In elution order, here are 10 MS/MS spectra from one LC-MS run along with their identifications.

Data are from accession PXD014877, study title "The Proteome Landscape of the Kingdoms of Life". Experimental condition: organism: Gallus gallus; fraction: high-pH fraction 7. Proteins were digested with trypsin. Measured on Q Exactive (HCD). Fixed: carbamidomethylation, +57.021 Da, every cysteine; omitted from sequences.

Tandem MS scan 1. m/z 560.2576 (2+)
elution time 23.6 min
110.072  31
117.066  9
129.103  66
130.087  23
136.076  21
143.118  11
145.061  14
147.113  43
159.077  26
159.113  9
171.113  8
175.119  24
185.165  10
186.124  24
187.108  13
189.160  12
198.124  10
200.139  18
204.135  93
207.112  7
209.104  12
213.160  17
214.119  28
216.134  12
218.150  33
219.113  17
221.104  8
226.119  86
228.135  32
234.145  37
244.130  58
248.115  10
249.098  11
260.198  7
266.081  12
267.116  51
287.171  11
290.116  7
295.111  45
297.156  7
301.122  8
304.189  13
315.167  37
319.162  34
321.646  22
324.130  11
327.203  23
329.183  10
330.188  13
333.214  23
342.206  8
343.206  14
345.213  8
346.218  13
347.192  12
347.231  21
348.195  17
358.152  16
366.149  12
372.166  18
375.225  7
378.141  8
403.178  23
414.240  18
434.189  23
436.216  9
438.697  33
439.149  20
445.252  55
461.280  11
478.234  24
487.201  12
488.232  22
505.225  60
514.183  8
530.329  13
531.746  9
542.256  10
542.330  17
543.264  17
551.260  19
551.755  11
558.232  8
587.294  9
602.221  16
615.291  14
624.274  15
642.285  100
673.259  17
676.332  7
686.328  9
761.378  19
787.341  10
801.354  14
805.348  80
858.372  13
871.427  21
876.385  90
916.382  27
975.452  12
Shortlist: {"GSVAYHADDGK": "99%"}
Assignments: 147.113 (y1), 204.135 (y2), 319.162 (y3), 434.189 (y4), 505.225 (y5), 642.285 (y6), 321.646 (y6^2+), 805.348 (y7), 403.178 (y7^2+), 876.385 (y8), 438.697 (y8^2+), 975.452 (y9), 488.232 (y9^2+), 531.746 (y10^2+), 145.061 (b2), 244.130 (b3), 315.167 (b4), 478.234 (b5), 615.291 (b6), 686.328 (b7), 801.354 (b8), 916.382 (b9), 487.201 (b10^2+), 129.103 (y1-18), 130.087 (y1-17), 186.124 (y2-18), 187.108 (y2-17), 624.274 (y6-18), 787.341 (y7-18), 858.372 (y8-18), 226.119 (b3-18), 297.156 (b4-18), 117.066 (a2), 216.134 (a3), 287.171 (a4), 587.294 (a6), 143.118 (internal-VA-28), 171.113 (internal-VA), 209.104 (internal-HA), 324.130 (internal-HAD), 372.166 (internal-AYH), 110.072 (imm. H), 136.076 (imm. Y)

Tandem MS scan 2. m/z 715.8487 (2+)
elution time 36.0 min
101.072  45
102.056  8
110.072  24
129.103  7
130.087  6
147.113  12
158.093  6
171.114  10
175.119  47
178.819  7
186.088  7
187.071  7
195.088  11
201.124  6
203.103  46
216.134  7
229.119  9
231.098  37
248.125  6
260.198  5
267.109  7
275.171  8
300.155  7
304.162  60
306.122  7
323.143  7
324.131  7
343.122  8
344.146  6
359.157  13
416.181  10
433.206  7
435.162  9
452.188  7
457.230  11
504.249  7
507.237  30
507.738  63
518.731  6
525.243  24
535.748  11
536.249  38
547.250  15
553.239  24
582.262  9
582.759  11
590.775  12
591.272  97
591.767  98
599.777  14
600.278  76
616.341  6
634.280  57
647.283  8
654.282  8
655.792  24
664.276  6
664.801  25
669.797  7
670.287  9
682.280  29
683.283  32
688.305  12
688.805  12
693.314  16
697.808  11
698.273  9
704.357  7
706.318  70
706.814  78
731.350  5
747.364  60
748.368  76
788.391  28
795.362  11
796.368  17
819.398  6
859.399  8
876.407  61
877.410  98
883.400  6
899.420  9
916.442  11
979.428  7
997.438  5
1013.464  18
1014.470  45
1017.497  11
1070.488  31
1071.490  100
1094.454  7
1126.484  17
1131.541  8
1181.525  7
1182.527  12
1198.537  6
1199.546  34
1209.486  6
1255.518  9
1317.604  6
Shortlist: {"IGENTQGDNNLQK": "90%"}
From protein: Ubiquitin-protein ligase E3A (UBE3A, A0A8V0YL05); Position in protein: 254-266; Taxon: Gallus gallus
Assignments: 147.113 (y1), 275.171 (y2), 616.341 (y5), 788.391 (y7), 916.442 (y8), 1017.497 (y9), 1131.541 (y10), 1317.604 (y12), 171.114 (b2), 300.155 (b3), 129.103 (y1-18), 130.087 (y1-17), 899.420 (y8-17), 101.072 (imm. Q), 102.056 (imm. E)

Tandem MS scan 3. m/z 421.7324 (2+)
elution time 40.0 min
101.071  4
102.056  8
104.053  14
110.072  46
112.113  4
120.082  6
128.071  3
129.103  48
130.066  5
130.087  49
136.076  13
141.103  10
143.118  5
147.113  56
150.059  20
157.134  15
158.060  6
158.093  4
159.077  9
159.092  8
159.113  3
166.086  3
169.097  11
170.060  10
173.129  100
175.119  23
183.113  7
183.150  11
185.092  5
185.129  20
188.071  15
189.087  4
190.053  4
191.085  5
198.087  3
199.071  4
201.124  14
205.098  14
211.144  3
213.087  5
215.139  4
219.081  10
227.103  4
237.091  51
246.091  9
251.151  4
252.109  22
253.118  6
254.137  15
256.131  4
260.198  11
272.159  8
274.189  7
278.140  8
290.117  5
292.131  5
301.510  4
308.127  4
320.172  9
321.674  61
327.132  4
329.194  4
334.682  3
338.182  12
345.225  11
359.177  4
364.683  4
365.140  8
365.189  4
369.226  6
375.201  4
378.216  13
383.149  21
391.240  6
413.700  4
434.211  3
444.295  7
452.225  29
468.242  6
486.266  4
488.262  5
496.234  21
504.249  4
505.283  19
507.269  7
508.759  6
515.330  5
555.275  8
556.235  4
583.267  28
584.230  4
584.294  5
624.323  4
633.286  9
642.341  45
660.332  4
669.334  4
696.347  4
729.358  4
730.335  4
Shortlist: {"SLHNMIK": "99%"}
Assignments: 147.113 (y1), 260.198 (y2), 391.240 (y3), 505.283 (y4), 642.341 (y5), 321.674 (y5^2+), 378.216 (y6^2+), 201.124 (b2), 338.182 (b3), 452.225 (b4), 583.267 (b5), 696.347 (b6), 129.103 (y1-18), 130.087 (y1-17), 183.113 (b2-18), 320.172 (b3-18), 434.211 (b4-18), 173.129 (a2), 555.275 (a5), 246.091 (internal-NM), 251.151 (internal-LH), 252.109 (internal-HN), 359.177 (internal-NMI), 383.149 (internal-HNM), 496.234 (internal-LHNM), 104.053 (imm. M), 110.072 (imm. H)

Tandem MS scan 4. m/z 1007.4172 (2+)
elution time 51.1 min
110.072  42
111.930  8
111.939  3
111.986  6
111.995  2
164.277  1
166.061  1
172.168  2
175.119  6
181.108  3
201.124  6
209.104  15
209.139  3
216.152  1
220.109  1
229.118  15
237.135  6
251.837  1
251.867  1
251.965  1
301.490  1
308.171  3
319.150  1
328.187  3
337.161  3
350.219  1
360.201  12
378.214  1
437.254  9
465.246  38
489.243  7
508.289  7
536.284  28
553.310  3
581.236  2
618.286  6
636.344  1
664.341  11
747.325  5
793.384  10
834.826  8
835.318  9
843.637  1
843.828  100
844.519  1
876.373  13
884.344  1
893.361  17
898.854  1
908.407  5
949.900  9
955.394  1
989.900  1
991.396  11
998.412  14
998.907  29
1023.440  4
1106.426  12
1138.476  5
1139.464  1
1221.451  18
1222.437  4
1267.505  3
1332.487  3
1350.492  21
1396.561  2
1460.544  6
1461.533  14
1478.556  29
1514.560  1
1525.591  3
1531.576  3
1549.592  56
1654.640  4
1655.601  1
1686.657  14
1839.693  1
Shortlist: {"DLVHAQEDDDEEEEGQR": "99%"}
From protein: NSFL1 cofactor p47 (NSFL1C, Q5ZK10); Position in protein: 76-92; Taxon: Gallus gallus
Assignments: 175.119 (y1), 360.201 (y3), 489.243 (y4), 618.286 (y5), 747.325 (y6), 876.373 (y7), 991.396 (y8), 1106.426 (y9), 1221.451 (y10), 1350.492 (y11), 1478.556 (y12), 1549.592 (y13), 1686.657 (y14), 843.828 (y14^2+), 893.361 (y15^2+), 949.900 (y16^2+), 229.118 (b2), 328.187 (b3), 465.246 (b4), 536.284 (b5), 664.341 (b6), 793.384 (b7), 908.407 (b8), 1023.440 (b9), 1138.476 (b10), 1267.505 (b11), 1396.561 (b12), 1525.591 (b13), 1654.640 (b14), 1332.487 (y11-18), 1460.544 (y12-18), 1461.533 (y12-17), 1531.576 (y13-18), 834.826 (y14-18^2+), 835.318 (y14-17^2+), 201.124 (a2), 437.254 (a4), 508.289 (a5), 636.344 (a6), 998.412 (prec-18^2+), 998.907 (prec-17^2+), 181.108 (internal-HA-28), 209.104 (internal-HA), 209.139 (internal-VH-28), 237.135 (internal-VH), 308.171 (internal-VHA), 337.161 (internal-HAQ), 350.219 (internal-LVH), 110.072 (imm. H)

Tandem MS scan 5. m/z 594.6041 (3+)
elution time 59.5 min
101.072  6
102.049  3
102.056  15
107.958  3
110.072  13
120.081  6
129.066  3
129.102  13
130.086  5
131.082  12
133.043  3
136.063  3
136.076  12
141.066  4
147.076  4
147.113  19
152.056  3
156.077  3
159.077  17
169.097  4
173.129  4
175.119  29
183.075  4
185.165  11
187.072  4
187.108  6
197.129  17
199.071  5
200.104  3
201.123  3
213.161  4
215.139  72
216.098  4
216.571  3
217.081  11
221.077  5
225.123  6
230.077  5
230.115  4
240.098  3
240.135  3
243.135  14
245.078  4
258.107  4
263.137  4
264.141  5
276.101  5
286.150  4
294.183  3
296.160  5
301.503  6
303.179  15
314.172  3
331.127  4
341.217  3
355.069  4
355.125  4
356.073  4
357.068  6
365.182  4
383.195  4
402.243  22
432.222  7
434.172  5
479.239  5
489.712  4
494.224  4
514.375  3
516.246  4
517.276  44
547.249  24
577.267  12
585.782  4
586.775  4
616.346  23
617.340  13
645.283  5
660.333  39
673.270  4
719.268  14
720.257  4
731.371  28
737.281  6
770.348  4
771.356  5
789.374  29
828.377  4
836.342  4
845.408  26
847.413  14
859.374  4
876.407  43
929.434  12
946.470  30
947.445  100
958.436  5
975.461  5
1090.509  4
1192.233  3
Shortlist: {"SAM[Oxidation]QSDTVTNDVDVQR": "99%"}
From protein: Serine/threonine-protein kinase MRCK beta (CDC42BPB, A0A8V0YK18); Position in protein: 418-433; Taxon: Gallus gallus
Assignments: 175.119 (y1), 303.179 (y2), 402.243 (y3), 517.276 (y4), 616.346 (y5), 731.371 (y6), 845.408 (y7), 946.470 (y8), 159.077 (b2), 434.172 (b4), 737.281 (b7), 836.342 (b8), 286.150 (y2-17), 828.377 (y7-17), 929.434 (y8-17), 141.066 (b2-18), 719.268 (b7-18), 720.257 (b7-17), 131.082 (a2), 331.127 (internal-QSD), 101.072 (imm. Q)
Apparently also in the isolation window: EIASELDEQR, charge 2, m/z 595.29; its peaks: 243.135 (b2), 314.172 (b3), 432.222 (y3), 547.249 (y4), 660.333 (y5), 789.374 (y6), 876.407 (y7), 947.445 (y8)

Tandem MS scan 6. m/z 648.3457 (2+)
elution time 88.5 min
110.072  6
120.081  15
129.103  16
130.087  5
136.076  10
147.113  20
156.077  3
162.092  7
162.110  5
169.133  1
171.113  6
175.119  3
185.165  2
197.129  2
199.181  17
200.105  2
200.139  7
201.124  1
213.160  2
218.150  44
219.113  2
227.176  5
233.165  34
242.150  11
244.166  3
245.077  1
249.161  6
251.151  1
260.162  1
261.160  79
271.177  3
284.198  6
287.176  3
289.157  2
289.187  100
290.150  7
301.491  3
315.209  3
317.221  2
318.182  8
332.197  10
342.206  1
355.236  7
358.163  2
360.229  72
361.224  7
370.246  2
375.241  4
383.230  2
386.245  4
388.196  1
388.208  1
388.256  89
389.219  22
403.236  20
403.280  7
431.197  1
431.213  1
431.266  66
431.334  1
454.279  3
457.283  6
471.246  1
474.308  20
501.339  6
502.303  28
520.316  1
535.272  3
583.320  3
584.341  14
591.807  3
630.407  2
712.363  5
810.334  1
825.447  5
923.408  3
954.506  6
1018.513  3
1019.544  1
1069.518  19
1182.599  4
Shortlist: {"ILDEIEEHGIK": "90%"}
From protein: Septin (SEPTIN2, A0A8V1A0E1); Position in protein: 199-209; Taxon: Gallus gallus
Assignments: 147.113 (y1), 317.221 (y3), 454.279 (y4), 583.320 (y5), 712.363 (y6), 825.447 (y7), 954.506 (y8), 1069.518 (y9), 535.272 (y9^2+), 1182.599 (y10), 591.807 (y10^2+), 227.176 (b2), 342.206 (b3), 471.246 (b4), 129.103 (y1-18), 130.087 (y1-17), 199.181 (a2), 110.072 (imm. H)

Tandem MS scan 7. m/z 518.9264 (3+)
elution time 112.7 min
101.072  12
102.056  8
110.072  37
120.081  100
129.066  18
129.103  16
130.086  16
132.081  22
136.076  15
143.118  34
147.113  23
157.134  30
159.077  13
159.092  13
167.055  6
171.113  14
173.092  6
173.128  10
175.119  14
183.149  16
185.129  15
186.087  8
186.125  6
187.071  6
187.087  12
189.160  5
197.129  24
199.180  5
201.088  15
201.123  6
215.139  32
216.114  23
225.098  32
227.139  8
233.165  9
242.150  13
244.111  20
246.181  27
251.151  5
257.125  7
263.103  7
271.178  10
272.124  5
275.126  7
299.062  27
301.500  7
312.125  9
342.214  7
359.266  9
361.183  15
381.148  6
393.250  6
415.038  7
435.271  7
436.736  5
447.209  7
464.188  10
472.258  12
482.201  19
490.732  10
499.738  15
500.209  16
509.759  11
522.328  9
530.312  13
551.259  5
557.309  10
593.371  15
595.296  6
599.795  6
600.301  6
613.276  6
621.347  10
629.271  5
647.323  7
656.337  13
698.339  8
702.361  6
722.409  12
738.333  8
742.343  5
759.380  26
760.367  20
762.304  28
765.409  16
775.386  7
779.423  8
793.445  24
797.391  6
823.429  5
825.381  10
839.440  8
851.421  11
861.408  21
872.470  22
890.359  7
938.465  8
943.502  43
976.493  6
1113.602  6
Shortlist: {"GWLSLHTGNLDGER": "99%"}
From protein: Mitochondrial ribosomal protein S24 (MRPS24, A0A8V0X4H9); Position in protein: 103-116; Taxon: Gallus gallus
Assignments: 175.119 (y1), 361.183 (y3), 760.367 (y7), 861.408 (y8), 499.738 (y9^2+), 599.795 (y11^2+), 656.337 (y12^2+), 244.111 (b2), 557.309 (b5), 742.343 (y7-18), 490.732 (y9-18^2+), 216.114 (a2), 102.056 (imm. E), 110.072 (imm. H), 159.092 (imm. W), 600.301 (y11^2+ isotope)

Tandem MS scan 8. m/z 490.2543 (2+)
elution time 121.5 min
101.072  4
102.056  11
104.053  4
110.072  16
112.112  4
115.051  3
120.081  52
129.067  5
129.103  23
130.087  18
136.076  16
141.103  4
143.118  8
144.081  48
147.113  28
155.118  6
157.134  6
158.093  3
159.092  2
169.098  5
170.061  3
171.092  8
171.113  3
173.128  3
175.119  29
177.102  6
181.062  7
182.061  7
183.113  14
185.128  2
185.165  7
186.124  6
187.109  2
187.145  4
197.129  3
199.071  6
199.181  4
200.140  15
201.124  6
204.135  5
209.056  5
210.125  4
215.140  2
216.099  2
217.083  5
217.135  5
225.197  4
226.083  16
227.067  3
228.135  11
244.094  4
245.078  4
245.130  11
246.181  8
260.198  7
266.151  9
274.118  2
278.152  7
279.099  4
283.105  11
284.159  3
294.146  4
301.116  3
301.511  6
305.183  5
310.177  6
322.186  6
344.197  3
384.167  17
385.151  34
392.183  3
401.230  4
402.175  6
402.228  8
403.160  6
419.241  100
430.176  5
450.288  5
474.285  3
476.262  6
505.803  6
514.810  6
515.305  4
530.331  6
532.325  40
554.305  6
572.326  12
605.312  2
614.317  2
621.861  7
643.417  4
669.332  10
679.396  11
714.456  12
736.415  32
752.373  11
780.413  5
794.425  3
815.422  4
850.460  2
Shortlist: {"ENGFLPFR": "99%"}
Assignments: 175.119 (y1), 322.186 (y2), 419.241 (y3), 532.325 (y4), 679.396 (y5), 736.415 (y6), 850.460 (y7), 244.094 (b2), 301.116 (b3), 158.093 (y1-17), 401.230 (y3-18), 226.083 (b2-18), 227.067 (b2-17), 283.105 (b3-18), 430.176 (b4-18), 102.056 (a1), 216.099 (a2), 120.081 (imm. F)

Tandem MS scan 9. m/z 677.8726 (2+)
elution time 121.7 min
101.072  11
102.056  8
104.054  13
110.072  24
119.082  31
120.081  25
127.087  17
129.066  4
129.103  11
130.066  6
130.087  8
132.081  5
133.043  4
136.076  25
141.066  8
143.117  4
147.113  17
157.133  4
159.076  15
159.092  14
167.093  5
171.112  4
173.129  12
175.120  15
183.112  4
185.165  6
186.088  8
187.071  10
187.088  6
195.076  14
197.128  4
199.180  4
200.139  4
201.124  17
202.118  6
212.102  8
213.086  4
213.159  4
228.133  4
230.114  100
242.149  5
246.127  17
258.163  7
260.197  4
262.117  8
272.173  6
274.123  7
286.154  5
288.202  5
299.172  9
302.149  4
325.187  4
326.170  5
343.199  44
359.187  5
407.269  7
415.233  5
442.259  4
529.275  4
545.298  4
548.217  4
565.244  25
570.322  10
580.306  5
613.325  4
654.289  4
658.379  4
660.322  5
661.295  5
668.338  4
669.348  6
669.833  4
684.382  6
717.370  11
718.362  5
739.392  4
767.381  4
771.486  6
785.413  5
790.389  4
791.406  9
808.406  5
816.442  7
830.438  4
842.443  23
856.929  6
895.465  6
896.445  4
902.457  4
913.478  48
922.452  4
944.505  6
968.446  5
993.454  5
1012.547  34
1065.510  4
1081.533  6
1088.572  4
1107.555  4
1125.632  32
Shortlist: {"TQLVAGTNYFIK": "99%"}
Assignments: 147.113 (y1), 260.197 (y2), 407.269 (y3), 842.443 (y7), 913.478 (y8), 1012.547 (y9), 1125.632 (y10), 230.114 (b2), 343.199 (b3), 570.322 (b6), 785.413 (b8), 129.103 (y1-18), 130.087 (y1-17), 895.465 (y8-18), 896.445 (y8-17), 212.102 (b2-18), 213.086 (b2-17), 325.187 (b3-18), 326.170 (b3-17), 202.118 (a2), 129.066 (internal-AG), 141.066 (internal-GT-18), 143.117 (internal-VA-28), 159.076 (internal-GT), 171.112 (internal-VA), 185.165 (internal-LV-28), 213.159 (internal-LV), 228.133 (internal-VAG), 242.149 (internal-QL), 101.072 (imm. Q), 120.081 (imm. F), 136.076 (imm. Y)

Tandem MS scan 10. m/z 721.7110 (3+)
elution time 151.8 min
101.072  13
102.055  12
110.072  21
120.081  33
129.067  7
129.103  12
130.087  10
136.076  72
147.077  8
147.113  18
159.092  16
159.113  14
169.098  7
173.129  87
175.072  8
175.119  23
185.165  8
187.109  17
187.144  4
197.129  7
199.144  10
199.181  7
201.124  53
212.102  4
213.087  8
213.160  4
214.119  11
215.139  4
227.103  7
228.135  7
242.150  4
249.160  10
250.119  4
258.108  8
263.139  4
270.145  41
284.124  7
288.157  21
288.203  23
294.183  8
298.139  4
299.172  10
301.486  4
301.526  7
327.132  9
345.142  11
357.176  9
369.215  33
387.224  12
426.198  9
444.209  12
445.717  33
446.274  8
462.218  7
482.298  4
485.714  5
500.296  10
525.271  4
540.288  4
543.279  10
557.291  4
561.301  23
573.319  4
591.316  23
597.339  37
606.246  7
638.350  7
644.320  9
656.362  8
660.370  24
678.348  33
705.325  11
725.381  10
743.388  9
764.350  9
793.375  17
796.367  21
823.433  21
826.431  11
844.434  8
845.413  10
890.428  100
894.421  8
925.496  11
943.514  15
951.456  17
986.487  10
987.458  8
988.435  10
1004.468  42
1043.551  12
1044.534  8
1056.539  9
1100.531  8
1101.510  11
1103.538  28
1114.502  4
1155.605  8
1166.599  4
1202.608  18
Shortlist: {"SLSVLSSSTVVVNPDSPEAFK": "99%"}
From protein: Replication protein A 70 kDa DNA-binding subunit (RPA1, Q5ZJJ2); Position in protein: 387-407; Taxon: Gallus gallus
Assignments: 147.113 (y1), 294.183 (y2), 591.316 (y5), 678.348 (y6), 793.375 (y7), 890.428 (y8), 445.717 (y8^2+), 1004.468 (y9), 1103.538 (y10), 1202.608 (y11), 201.124 (b2), 288.157 (b3), 387.224 (b4), 129.103 (y1-18), 130.087 (y1-17), 270.145 (b3-18), 369.215 (b4-18), 482.298 (b5-18), 656.362 (b7-18), 743.388 (b8-18), 943.514 (b10-18), 173.129 (a2), 147.077 (internal-SS-28), 159.113 (internal-SV-28), 169.098 (internal-SV-18), 175.072 (internal-SS), 185.165 (internal-VL-28), 187.109 (internal-SV), 199.144 (internal-VV), 212.102 (internal-NP), 213.087 (internal-PD), 213.160 (internal-VL), 214.119 (internal-VN), 227.103 (internal-PE), 298.139 (internal-PEA), 327.132 (internal-NPD), 426.198 (internal-VNPD), 102.055 (imm. E), 120.081 (imm. F)